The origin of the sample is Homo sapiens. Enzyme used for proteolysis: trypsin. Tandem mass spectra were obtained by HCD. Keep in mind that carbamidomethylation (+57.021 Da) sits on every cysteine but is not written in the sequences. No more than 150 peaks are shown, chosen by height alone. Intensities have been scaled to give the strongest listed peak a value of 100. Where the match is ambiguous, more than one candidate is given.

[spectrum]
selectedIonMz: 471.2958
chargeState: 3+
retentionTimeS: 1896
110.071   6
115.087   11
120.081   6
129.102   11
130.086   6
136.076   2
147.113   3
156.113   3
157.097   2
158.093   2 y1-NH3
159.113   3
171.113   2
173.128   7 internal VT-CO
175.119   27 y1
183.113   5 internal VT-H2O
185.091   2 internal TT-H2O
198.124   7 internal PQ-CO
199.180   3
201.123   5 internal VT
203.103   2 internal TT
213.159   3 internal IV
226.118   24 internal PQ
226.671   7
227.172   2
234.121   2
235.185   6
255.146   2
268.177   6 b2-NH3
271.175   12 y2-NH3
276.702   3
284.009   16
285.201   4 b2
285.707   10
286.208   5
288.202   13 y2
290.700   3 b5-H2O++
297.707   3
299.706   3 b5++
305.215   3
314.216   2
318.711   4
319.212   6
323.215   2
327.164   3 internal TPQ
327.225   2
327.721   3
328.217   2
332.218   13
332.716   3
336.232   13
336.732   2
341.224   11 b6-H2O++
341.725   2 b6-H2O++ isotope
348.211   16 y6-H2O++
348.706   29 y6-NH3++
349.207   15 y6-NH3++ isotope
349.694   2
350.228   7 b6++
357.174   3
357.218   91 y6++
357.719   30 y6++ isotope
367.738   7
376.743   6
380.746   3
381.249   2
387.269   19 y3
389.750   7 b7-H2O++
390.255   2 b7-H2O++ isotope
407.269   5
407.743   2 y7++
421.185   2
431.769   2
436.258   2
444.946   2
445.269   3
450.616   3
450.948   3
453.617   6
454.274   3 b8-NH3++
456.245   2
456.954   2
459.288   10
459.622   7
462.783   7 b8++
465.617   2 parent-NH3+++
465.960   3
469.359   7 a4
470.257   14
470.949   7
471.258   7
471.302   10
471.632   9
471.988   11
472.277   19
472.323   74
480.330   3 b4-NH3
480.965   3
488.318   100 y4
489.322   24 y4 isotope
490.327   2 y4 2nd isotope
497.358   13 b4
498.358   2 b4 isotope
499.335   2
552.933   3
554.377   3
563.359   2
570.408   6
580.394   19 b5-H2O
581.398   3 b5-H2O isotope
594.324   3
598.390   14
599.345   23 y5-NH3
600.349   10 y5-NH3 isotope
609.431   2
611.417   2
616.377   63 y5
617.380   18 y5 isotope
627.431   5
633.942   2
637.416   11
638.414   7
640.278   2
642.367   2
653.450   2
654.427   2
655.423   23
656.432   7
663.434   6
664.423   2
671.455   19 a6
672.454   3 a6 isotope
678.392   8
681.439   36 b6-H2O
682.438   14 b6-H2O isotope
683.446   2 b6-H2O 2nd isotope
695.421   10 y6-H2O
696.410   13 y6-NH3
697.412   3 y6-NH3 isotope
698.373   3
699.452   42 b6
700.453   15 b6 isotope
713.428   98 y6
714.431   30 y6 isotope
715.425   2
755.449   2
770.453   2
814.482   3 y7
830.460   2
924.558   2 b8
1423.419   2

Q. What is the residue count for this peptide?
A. Residue count: 12.

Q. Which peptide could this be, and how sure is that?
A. KRIVTTPQTVLR
Estimated confidence: secure, 99%

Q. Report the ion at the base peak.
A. m/z 488.318: y4, the last 4 residues (TVLR), charge 1+.

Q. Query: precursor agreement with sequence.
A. Since the calculated m/z is 471.2963, the error works out to -1.1 ppm.

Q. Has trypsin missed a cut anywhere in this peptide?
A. No cut occurred after K1 and R2, so the count is 2.